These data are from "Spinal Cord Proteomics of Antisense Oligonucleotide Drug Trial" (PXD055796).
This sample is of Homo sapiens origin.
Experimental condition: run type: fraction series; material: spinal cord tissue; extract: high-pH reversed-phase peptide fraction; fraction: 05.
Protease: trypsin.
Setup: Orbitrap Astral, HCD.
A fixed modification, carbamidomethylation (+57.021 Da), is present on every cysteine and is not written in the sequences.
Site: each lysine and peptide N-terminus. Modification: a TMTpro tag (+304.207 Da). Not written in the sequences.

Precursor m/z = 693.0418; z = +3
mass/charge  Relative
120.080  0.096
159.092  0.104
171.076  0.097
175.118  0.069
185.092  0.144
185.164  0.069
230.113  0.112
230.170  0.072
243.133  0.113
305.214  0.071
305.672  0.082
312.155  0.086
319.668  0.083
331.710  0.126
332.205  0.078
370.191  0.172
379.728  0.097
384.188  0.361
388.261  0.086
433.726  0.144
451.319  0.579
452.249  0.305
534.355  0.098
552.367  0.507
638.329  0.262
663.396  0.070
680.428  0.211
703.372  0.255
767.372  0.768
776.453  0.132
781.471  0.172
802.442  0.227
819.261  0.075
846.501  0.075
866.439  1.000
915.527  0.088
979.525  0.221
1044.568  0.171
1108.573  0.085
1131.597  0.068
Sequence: M[Oxidation]WEVLESTTQTK, probability 0.99
Modified residues: oxidation on M1; Elemental formula: C79[13C]14H151N17[15N]4O29S; Calculated monoisotopic mass: 2076.1058 Da; Protein match: Spectrin beta chain, non-erythrocytic 1 (SPTBN1, Q01082); Residues whose order the peaks leave open: S7-T8
Peak identities: 451.319 is y1; 552.367 is y2; 680.428 is y3; 781.471 is y4; 452.249 is b1; 638.329 is b2; 767.372 is b3; 866.439 is b4; 979.525 is b5; 1108.573 is b6; 534.355 is y2-18; 663.396 is y3-17; 331.710 is y3-18^2; 332.205 is y3-17^2; 703.372 is b3-64; 802.442 is b4-64; 915.527 is b5-64; 1044.568 is b6-64; 1131.597 is b7-64; 230.113 is int(TQ); 243.133 is int(LE); 159.092 is W immonium; 305.214 is tag ion